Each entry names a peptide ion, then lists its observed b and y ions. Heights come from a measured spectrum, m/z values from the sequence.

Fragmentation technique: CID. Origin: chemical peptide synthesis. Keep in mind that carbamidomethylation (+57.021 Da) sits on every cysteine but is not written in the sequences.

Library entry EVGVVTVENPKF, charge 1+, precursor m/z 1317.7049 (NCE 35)
<pre>
• 834.436;999 [y7]
• 1089.594;869 [y10]
• 634.320;819 [y5]
• 505.277;569 [y4]
• 1188.662;480 [y11]
• 933.504;440 [y8]
• 927.478;420 [b9]
• 733.388;370 [y6]
• 684.393;280 [b7]
• 1152.626;250 [b11]
• 391.234;200 [y3]
• 585.324;170 [b6]
• 484.277;140 [b5]
• 813.435;130 [b8]
• 1032.572;110 [y9]
• 1024.531;100 [b10]
• 385.208;40 [b4]
</pre>

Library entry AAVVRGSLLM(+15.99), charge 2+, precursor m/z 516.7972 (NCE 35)
<pre>
• 867.541;999 [b9]
• 754.457;589 [b8]
• 279.137;480 [y2]
• 445.760;480 [y8++]
• 497.319;320 [b5]
• 166.053;300 [y1]
• 791.444;260 [y7]
• 641.373;220 [b7]
• 692.376;220 [y6]
• 536.275;200 [y5]
• 392.221;190 [y3]
• 242.150;120 [b3]
• 890.513;70 [y8]
• 341.218;60 [b4]
• 481.279;60 [y9++]
• 434.274;40 [b9++]
• 479.253;30 [y4]
• 554.341;30 [b6]
• 396.226;20 [y7++]
• 377.732;10 [b8++]
</pre>

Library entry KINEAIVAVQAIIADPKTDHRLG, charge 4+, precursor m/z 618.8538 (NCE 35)
<pre>
• 768.461;999 [b7]
• 703.891;959 [y13++]
• 668.373;929 [y12++]
• 462.257;699 [y8++]
• 569.335;440 [b11++]
• 669.393;400 [b6]
• 555.289;350 [y10++]
• 839.499;330 [b8]
• 817.455;280 [y15++]
• 420.253;240 [b8++]
• 545.306;220 [y15+++]
• 852.973;210 [y16++]
• 519.770;200 [y9++]
• 469.787;190 [b9++]
• 482.283;150 [y4]
• 556.309;140 [b5]
• 512.283;130 [y14+++]
• 938.567;120 [b9]
• 597.310;90 [y5]
• 902.507;80 [y17++]
• 533.816;70 [b10++]
• 625.877;70 [b12++]
• 923.506;70 [y8]
• 384.734;60 [b7++]
• 826.453;60 [y7]
• 717.938;50 [b14++]
• 782.104;50 [y22+++]
• 413.730;40 [y7++]
• 485.272;40 [b4]
• 611.831;40 [y11++]
• 682.419;40 [b13++]
• 744.410;40 [y21+++]
• 762.097;40 [b21+++]
• 775.451;40 [b15++]
• 799.792;40 [b22+++]
• 299.159;30 [y5++]
• 445.917;30 [y12+++]
• 698.358;30 [y6]
• 1137.663;30 [b11]
• 370.528;20 [y10+++]
• 663.381;20 [y19+++]
• 710.064;20 [b20+++]
• 823.977;20 [b16++]
• 996.062;20 [b19++]
• 1038.533;20 [y9]
• 1066.625;20 [b10]
• 241.645;10 [y4++]
• 242.186;10 [b2]
• 335.200;10 [b6++]
• 345.224;10 [y3]
• 639.702;10 [y18+++]
• 664.377;10 [b19+++]
• 706.395;10 [y20+++]
</pre>

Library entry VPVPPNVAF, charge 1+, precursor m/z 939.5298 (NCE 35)
<pre>
• 644.340;999 [y6]
• 774.451;130 [b8]
• 703.414;120 [b7]
• 743.409;40 [y7]
• 604.345;30 [b6]
• 547.287;20 [y5]
• 840.461;20 [y8]
</pre>

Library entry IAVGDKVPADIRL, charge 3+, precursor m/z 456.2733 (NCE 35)
<pre>
• 591.846;999 [y11++]
• 542.311;160 [y10++]
• 342.706;110 [y6++]
• 185.128;80 [b2]
• 627.364;80 [y12++]
• 684.404;60 [y6]
• 683.409;40 [b7]
• 401.287;30 [y3]
• 284.197;20 [b3]
• 513.801;20 [y9++]
• 516.314;10 [y4]
</pre>

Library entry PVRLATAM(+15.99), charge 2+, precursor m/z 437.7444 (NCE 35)
<pre>
• 709.436;999 [b7]
• 166.053;679 [y1]
• 537.351;609 [b5]
• 638.398;350 [b6]
• 338.138;300 [y3]
• 678.360;300 [y6]
• 237.090;250 [y2]
• 353.230;240 [b3]
• 522.259;120 [y5]
• 355.221;110 [b7++]
• 409.175;110 [y4]
• 466.314;80 [b4]
• 197.128;60 [b2]
• 319.703;60 [b6++]
• 777.429;60 [y7]
• 269.179;20 [b5++]
• 389.218;20 [y7++]
</pre>

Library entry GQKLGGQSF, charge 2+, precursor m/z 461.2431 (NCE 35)
<pre>
• 736.399;999 [y7]
• 608.304;559 [y6]
• 253.118;370 [y2]
• 669.368;340 [b7]
• 186.087;320 [b2]
• 427.266;270 [b4]
• 756.400;270 [b8]
• 166.086;220 [y1]
• 484.288;200 [b5]
• 495.220;190 [y5]
• 438.198;180 [y4]
• 314.182;170 [b3]
• 378.704;140 [b8++]
• 541.309;50 [b6]
• 432.732;40 [y8++]
• 381.177;30 [y3]
</pre>

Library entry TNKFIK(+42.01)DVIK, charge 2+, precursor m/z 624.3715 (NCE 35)
<pre>
• 904.550;999 [y7]
• 757.482;579 [y6]
• 516.826;559 [y8++]
• 644.398;330 [y5]
• 491.261;230 [b4]
• 474.292;170 [y4]
• 889.478;160 [b7]
• 1101.630;160 [b9]
• 1032.645;140 [y8]
• 359.265;130 [y3]
• 604.345;120 [b5]
• 344.193;110 [b3]
• 988.546;110 [b8]
• 573.848;90 [y9++]
• 774.451;90 [b6]
• 216.098;50 [b2]
• 260.197;50 [y2]
• 445.243;20 [b7++]
• 494.777;20 [b8++]
• 551.319;10 [b9++]
</pre>

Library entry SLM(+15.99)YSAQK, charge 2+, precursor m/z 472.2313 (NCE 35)
<pre>
• 743.339;999 [y6]
• 372.173;599 [y6++]
• 596.304;559 [y5]
• 201.123;230 [b2]
• 433.241;150 [y4]
• 348.159;120 [b3]
• 428.715;80 [y7++]
• 797.350;80 [b7]
• 346.208;60 [y3]
• 598.254;50 [b5]
• 511.222;40 [b4]
• 147.113;30 [y1]
• 275.171;20 [y2]
• 669.291;20 [b6]
</pre>

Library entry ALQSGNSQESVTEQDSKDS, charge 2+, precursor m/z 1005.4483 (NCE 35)
<pre>
• 909.380;999 [y8]
• 952.927;519 [b18++]
• 808.332;340 [y7]
• 1095.480;340 [y10]
• 1101.517;270 [b11]
• 679.289;220 [y6]
• 913.388;210 [y17++]
• 915.417;210 [b9]
• 1224.523;170 [y11]
• 551.231;160 [y5]
• 1697.710;150 [y16]
• 1574.693;140 [b15]
• 1202.565;130 [b12]
• 1331.607;130 [b13]
• 1439.613;120 [y13]
• 1459.666;120 [b14]
• 436.204;110 [y4]
• 1610.678;100 [y15]
• 786.374;80 [b8]
• 849.358;80 [y16++]
• 969.930;80 [y18++]
• 1352.581;80 [y12]
• 1553.656;70 [y14]
• 571.283;50 [b6]
• 895.414;50 [b17++]
• 658.315;40 [b7]
• 313.187;20 [b3]
• 349.172;20 [y3]
• 400.219;20 [b4]
• 457.241;20 [b5]
• 1661.725;20 [b16]
• 612.765;10 [y11++]
</pre>

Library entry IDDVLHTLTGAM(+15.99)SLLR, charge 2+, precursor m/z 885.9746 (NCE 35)
<pre>
• 1078.593;999 [y10]
• 864.461;869 [y8]
• 1215.651;739 [y11]
• 763.413;659 [y7]
• 977.545;619 [y9]
• 771.919;599 [y14++]
• 693.357;450 [b6]
• 794.404;410 [b7]
• 608.329;310 [y11++]
• 1008.536;240 [b9]
• 907.488;230 [b8]
• 443.214;160 [b4]
• 1328.735;160 [y12]
• 714.406;150 [y13++]
• 706.392;120 [y6]
• 556.298;110 [b5]
• 344.145;100 [b3]
• 635.354;90 [y5]
• 1136.595;90 [b11]
• 488.319;80 [y4]
• 642.319;80 [b12++]
• 664.871;80 [y12++]
• 829.433;80 [y15++]
• 1283.630;70 [b12]
• 1596.830;70 [b15]
• 1065.557;60 [b10]
• 288.203;30 [y2]
• 401.287;20 [y3]
• 489.276;20 [y9++]
• 539.800;20 [y10++]
• 568.801;20 [b11++]
• 685.835;20 [b13++]
• 742.377;20 [b14++]
• 798.919;20 [b15++]
• 1483.746;20 [b14]
• 454.248;10 [b8++]
• 1370.662;10 [b13]
</pre>

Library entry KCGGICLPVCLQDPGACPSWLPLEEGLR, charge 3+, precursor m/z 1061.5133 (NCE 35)
<pre>
• 841.422;999 [y15++]
• 813.446;629 [y7]
• 1296.695;470 [y11]
• 1501.696;340 [b13]
• 1185.547;300 [b21++]
• 943.923;280 [b17++]
• 789.375;270 [b7]
• 1197.583;270 [y21++]
• 926.531;260 [y8]
• 898.935;140 [y16++]
• 1456.725;140 [y12]
• 985.496;120 [b9]
• 728.866;110 [y12++]
• 1681.837;110 [y15]
• 1129.005;100 [b20++]
• 1386.669;90 [b12]
• 863.907;80 [b16++]
• 648.851;70 [y11++]
• 1099.522;70 [y19++]
• 1112.610;70 [y9]
• 751.352;60 [b13++]
• 962.965;50 [y17++]
• 1019.507;50 [y18++]
• 1035.965;50 [b19++]
• 1145.526;50 [b10]
• 1254.125;50 [y22++]
• 1258.610;50 [b11]
• 1504.710;50 [b27++]
• 1199.642;40 [y10]
• 1355.136;40 [b24++]
• 1726.807;40 [b16]
• 1419.658;30 [b25++]
• 345.224;20 [y3]
• 474.267;20 [y4]
• 516.260;20 [b5]
• 676.291;20 [b6]
• 716.394;20 [y6]
• 828.389;20 [b15++]
• 886.427;20 [b8]
• 1290.615;20 [b23++]
• 1448.168;20 [b26++]
• 1527.762;20 [y13]
• 1796.864;20 [y16]
• 1886.838;20 [b17]
• 573.267;10 [b10++]
• 600.325;10 [y10++]
• 603.310;10 [y5]
• 629.809;10 [b11++]
• 792.896;10 [y14++]
• 992.449;10 [b18++]
• 1334.140;10 [y23++]
• 1390.682;10 [y24++]
• 1584.784;10 [y14]
</pre>

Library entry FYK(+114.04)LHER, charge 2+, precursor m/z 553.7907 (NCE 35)
<pre>
• 796.442;999 [y5]
• 441.220;979 [y3]
• 398.725;939 [y5++]
• 480.257;859 [y6++]
• 304.162;450 [y2]
• 666.361;360 [b4]
• 803.420;340 [b5]
• 932.462;260 [b6]
• 175.119;220 [y1]
• 311.139;120 [b2]
• 959.506;40 [y6]
• 466.735;20 [b6++]
• 554.305;10 [y4]
</pre>

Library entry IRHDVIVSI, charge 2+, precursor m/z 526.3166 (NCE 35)
<pre>
• 460.769;999 [b8++]
• 417.253;769 [b7++]
• 833.499;639 [b7]
• 734.431;410 [b6]
• 219.134;340 [y2]
• 367.719;220 [b6++]
• 621.347;210 [b5]
• 318.202;120 [y3]
• 469.775;120 [y8++]
• 431.286;80 [y4]
• 920.531;50 [b8]
• 270.192;20 [b2]
• 311.177;20 [b5++]
• 782.441;20 [y7]
• 407.251;10 [b3]
</pre>